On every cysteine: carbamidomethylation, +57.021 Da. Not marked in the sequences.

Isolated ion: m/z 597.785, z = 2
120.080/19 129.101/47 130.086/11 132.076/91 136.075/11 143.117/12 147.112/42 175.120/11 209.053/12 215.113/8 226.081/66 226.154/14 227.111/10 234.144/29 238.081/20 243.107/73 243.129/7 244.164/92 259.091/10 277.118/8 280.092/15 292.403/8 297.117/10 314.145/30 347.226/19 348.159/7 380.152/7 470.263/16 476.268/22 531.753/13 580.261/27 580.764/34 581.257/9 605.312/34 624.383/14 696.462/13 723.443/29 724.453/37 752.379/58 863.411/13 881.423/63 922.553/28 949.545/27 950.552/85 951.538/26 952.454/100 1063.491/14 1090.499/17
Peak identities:
147.112 → y1
234.144 → y2
347.226 → y3
476.268 → y4
605.312 → y5
752.379 → y6
881.423 → y7
952.454 → y8
243.107 → b2
314.145 → b3
129.101 → y1-18
130.086 → y1-17
863.411 → y7-18
1063.491 → y9-17
531.753 → y9-18^2+
226.081 → b2-17
297.117 → b3-17
215.113 → a2
259.091 → int. EE
277.118 → int. EF
120.080 → immonium F
Likeliest peptide: NQAEFEELSK
Assignment confidence: secure
Molecular formula: C51H79N13O20
Theoretical neutral mass: 1193.5564 Da
Cleavages seen: 8 of 9
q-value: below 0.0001
Source protein: MITD1 C-terminal phospholipase D-like domain-containing protein (CELE_Y66D12A.10, Q95Q05)
Location: 156-165
Species: Caenorhabditis elegans

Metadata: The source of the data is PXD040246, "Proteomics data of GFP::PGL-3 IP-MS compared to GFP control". Biological source: Caenorhabditis elegans. Experimental condition: material: embryos; treatment: heat stress (26 °C); extract: GFP-Trap immunoprecipitation. The peptides come from proteins digested with trypsin. These are HCD spectra acquired on Orbitrap Exploris 480.